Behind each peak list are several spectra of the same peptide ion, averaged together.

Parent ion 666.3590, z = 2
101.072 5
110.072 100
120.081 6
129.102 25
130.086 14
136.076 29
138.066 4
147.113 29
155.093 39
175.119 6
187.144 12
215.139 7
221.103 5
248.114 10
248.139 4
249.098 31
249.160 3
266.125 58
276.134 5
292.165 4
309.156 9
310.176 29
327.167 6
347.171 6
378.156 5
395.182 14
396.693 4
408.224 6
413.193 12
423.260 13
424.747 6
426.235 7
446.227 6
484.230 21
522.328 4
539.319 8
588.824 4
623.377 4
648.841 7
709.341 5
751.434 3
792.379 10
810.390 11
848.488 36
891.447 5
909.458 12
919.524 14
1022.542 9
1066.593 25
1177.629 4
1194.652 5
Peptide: HQFAPGATVLYK - 0.99
Molecular formula: C63H94N16O16; Calculated monoisotopic mass: 1330.7034 Da; From protein: Protein SopB (sopB, P62558); Order taken from the database: G6-A7
Interpreted peaks: {"110.072": "immonium H", "266.125": "b2", "848.488": "y8", "249.098": "b2-NH3", "147.113": "y1", "310.176": "y2", "136.076": "immonium Y", "129.102": "y1-H2O", "1066.593": "y10", "484.230": "b4", "130.086": "y1-NH3", "395.182": "b3-H2O", "919.524": "y9", "423.260": "y3", "413.193": "b3", "909.458": "b9", "810.390": "b8", "792.379": "b8-H2O", "248.114": "b2-H2O", "1022.542": "b10", "539.319": "int(PGATVL)", "426.235": "int(PGATV)", "347.171": "int(QFA)", "424.747": "y8²⁺", "446.227": "b9-H2O²⁺", "120.081": "immonium F", "327.167": "int(PGAT)", "101.072": "immonium Q", "1194.652": "y11", "276.134": "int(QF)", "709.341": "b7", "891.447": "b9-H2O", "522.328": "y4", "396.693": "b8-H2O²⁺", "588.824": "y11-H2O²⁺", "292.165": "y2-H2O", "623.377": "y5", "1177.629": "y11-NH3", "248.139": "int(QF-CO)", "751.434": "y7"}

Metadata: The sample was obtained from Escherichia coli. MS/MS fragmentation: HCD.